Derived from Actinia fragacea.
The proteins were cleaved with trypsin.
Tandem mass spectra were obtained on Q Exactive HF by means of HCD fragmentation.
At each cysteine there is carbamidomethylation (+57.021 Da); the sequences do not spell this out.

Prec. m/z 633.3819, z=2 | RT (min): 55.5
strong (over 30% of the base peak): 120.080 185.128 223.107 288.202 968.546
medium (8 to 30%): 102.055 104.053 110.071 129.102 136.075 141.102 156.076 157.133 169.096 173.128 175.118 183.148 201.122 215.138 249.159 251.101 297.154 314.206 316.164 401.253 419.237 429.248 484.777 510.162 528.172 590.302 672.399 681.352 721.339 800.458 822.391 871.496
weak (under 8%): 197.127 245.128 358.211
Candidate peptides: {"IAIPAQGIVDIR": 0.99}
Error: -0.8 ppm
Explained intensity: 48%
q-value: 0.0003
Source protein: Transcriptional activator protein Pur-beta-like isoform X1 (LOC116306205, A0A6P8IY80)
Position in protein: 157-168
Explained peaks: 968.546 is y9+, 288.202 is y2+, 185.128 is b2+, 484.777 is y9++, 169.096 is int. PA, 672.399 is y6+, 800.458 is y7+, 871.496 is y8+, 141.102 is int. PA-CO, 157.133 is a2+, 175.118 is y1+, 297.154 is int. PAQ